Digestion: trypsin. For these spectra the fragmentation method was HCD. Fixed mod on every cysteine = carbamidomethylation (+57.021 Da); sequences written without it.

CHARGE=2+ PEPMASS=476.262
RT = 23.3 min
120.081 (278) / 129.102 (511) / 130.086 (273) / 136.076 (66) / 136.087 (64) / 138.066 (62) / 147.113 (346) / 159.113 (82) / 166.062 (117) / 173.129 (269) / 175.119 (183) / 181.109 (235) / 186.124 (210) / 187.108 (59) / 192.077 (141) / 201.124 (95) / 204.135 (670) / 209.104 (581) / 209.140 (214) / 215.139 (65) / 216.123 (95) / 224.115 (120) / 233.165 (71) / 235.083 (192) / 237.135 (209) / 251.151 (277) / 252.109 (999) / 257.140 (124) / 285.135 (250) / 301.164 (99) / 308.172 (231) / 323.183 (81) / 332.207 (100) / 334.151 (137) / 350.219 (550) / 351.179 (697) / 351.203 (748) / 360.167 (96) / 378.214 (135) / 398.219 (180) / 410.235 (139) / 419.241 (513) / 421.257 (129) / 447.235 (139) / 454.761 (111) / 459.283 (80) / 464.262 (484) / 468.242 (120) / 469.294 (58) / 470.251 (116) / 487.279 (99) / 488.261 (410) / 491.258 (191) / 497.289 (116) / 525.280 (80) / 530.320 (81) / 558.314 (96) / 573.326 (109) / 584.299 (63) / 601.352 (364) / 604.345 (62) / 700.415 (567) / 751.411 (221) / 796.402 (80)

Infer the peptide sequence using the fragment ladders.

The precursor is at m/z 476.262, its charge is 2+, and its neutral mass is 950.509 Da.

The y series is read from the C-terminus and starts from water plus a proton (19.018):
y1 147.113: +128.095 = K
y2 204.135: +57.022 = G
y3 351.203: +147.068 = F
y4 488.261: +137.058 = H
y5 601.352: +113.091 = L/I
y6 700.415: +99.063 = V
Delta (MH+ - last y): 251.10 = maybe H + N; order not shown

The b ladder begins at 1.007 (a proton) and is read from the N-terminus:
b2 252.109: +251.102 = maybe H + N; order not shown
b3 351.179: +99.070 = V
b4 464.262: +113.083 = L/I

So far the sequence reads <251.102>VLHFGK, with masses in place of the unread parts. Each L may be isoleucine.

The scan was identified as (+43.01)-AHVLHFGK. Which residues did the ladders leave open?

251.102 Da is (+43.01)-AH, whose residues add up to 251.102.
Its calculated mass is 950.509 Da, and the precursor gives 950.509.

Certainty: 99%
Interpreted peaks:
- 120.08: imm(F)
- 129.10: y1-H2O+
- 130.09: y1-NH3+
- 147.11: y1+
- 186.12: y2-H2O+
- 187.11: y2-NH3+
- 204.14: y2+
- 209.14: HV-CO internal
- 224.12: a2+
- 237.14: HV internal
- 251.15: LH internal
- 252.11: b2+
- 257.14: HF-CO internal
- 285.14: HF internal
- 301.16: b5++
- 323.18: a3+
- 350.22: HVL internal
- 351.18: b3+
- 351.20: y3+
- 398.22: LHF internal
- 419.24: y7++
- 464.26: b4+
- 470.25: y4-H2O+
- 487.28: HVLH internal
- 488.26: y4+
- 497.29: VLHF internal
- 601.35: y5+
- 700.42: y6+